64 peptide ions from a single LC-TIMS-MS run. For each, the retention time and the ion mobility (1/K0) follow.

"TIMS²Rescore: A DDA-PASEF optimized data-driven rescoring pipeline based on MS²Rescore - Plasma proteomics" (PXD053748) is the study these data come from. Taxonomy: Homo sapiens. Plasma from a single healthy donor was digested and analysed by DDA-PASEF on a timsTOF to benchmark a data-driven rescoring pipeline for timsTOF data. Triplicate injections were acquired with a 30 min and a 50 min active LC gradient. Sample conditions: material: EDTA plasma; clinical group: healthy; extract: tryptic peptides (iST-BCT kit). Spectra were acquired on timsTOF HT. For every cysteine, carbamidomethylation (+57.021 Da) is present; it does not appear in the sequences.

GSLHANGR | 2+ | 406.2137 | 3.7 min | 0.749
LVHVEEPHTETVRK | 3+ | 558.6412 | 12.7 min | 0.815
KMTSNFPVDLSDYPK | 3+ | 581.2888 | 25.6 min | 0.817
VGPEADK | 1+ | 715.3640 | 7.9 min | 1.064
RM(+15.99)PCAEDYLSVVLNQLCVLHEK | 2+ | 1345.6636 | 32.4 min | 1.266
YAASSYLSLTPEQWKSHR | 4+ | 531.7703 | 24.4 min | 0.797
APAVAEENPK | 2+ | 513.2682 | 10.9 min | 0.856
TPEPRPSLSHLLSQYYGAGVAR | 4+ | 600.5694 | 26.9 min | 0.863
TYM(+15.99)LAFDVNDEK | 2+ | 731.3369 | 25.1 min | 0.995
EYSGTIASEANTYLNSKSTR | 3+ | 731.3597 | 22.4 min | 0.931
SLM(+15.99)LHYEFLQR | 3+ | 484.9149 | 25.6 min | 0.750
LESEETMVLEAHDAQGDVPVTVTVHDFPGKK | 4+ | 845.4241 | 25.9 min | 1.082
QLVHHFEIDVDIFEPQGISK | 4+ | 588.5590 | 30.7 min | 0.874
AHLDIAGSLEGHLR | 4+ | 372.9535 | 23.1 min | 0.740
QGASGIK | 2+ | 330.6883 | 6.7 min | 0.665
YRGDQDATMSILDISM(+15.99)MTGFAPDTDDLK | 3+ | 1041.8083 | 32.0 min | 1.054
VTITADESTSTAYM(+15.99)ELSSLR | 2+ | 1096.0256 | 28.5 min | 1.204
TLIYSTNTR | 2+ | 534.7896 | 16.8 min | 0.868
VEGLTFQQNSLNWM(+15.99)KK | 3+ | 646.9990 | 24.6 min | 0.896
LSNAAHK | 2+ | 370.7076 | 1.3 min | 0.723
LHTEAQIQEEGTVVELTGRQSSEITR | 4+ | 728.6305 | 22.8 min | 0.949
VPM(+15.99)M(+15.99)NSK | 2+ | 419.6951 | 6.9 min | 0.743
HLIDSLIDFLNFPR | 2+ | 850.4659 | 33.6 min | 1.121
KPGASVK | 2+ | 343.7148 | 2.6 min | 0.682
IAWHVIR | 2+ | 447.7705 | 20.1 min | 0.804
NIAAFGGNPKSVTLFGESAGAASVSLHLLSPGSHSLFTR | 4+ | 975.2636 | 31.7 min | 1.190
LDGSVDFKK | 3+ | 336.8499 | 14.4 min | 0.687
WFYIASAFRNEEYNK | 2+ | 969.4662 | 28.8 min | 1.172
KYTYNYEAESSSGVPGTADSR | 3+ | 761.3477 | 17.2 min | 0.887
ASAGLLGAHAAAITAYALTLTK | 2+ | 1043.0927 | 31.8 min | 1.267
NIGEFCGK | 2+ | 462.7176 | 15.8 min | 0.786
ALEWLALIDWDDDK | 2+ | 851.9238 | 33.6 min | 1.083
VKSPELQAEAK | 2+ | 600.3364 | 12.3 min | 0.917
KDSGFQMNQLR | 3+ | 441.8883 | 17.7 min | 0.718
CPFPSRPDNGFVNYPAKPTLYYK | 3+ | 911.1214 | 25.0 min | 1.073
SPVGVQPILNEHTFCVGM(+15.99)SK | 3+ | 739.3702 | 26.1 min | 0.940
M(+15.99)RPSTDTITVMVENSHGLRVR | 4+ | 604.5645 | 23.0 min | 0.876
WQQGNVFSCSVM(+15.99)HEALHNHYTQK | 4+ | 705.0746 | 19.9 min | 0.920
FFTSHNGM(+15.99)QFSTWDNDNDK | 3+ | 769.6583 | 22.0 min | 0.852
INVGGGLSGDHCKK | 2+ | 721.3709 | 12.3 min | 1.032
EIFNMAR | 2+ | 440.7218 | 21.1 min | 0.756
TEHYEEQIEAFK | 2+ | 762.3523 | 19.7 min | 1.014
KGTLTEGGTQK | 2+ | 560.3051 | 7.4 min | 0.848
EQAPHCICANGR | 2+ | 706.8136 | 10.7 min | 0.941
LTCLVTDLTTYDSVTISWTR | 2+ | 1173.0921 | 32.0 min | 1.263
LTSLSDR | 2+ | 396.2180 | 12.3 min | 0.753
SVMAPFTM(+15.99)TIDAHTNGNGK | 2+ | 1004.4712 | 23.8 min | 1.204
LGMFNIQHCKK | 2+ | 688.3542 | 17.6 min | 0.993
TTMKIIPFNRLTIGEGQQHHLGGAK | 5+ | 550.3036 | 23.6 min | 0.842
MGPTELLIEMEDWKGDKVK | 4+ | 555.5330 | 31.2 min | 0.784
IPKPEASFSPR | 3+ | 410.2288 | 17.5 min | 0.774
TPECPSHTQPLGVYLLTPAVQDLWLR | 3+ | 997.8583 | 32.9 min | 1.036
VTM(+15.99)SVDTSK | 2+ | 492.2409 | 8.7 min | 0.808
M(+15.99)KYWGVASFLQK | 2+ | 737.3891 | 27.2 min | 1.011
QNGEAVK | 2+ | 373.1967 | 2.5 min | 0.738
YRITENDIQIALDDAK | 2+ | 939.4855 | 26.4 min | 1.116
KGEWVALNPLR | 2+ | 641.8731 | 25.4 min | 0.954
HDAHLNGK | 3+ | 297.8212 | 2.3 min | 0.655
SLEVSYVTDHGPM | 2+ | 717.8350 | 25.0 min | 0.991
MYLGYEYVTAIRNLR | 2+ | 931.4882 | 30.4 min | 1.198
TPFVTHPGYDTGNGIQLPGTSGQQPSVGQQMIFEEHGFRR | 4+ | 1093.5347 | 27.7 min | 1.156
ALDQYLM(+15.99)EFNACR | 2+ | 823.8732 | 28.3 min | 1.040
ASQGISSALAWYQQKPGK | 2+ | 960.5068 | 24.7 min | 1.244
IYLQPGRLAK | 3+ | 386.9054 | 18.9 min | 0.728